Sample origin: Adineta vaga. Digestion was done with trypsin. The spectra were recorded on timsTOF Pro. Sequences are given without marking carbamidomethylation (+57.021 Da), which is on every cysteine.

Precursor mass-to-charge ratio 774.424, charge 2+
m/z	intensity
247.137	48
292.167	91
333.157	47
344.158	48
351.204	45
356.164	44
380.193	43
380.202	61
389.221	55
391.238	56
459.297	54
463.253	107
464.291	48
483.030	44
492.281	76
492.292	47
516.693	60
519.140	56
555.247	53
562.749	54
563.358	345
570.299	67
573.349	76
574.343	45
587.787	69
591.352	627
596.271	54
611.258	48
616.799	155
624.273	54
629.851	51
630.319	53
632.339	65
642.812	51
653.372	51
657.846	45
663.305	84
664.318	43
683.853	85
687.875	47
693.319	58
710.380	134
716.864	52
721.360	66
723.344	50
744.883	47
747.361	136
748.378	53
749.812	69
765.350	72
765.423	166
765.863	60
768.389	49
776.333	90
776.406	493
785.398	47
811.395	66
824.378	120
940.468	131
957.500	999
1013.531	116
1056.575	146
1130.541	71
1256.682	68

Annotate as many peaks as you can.
292.167 is b2 | 351.204 is a3 | 389.221 is y4 | 464.291 is a4 | 492.281 is b4 | 563.358 is a5 | 573.349 is b5-H2O | 591.352 is b5 | 632.339 is y6 | 710.380 is y13++ | 747.361 is y7 | 765.423 is precursor-H2O++ | 940.468 is y9-NH3 | 957.500 is y9 | 1056.575 is y10 | 1256.682 is y12

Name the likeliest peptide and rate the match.
KYSIVPIDKDGNAK
Posterior probability: 99%
Other contenders: -

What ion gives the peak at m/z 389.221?
m/z 389.221 = y4; the last 4 residues (GNAK), charge 1+.

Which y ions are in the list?
y4, y6, y7, y9, y10, y12 and y13.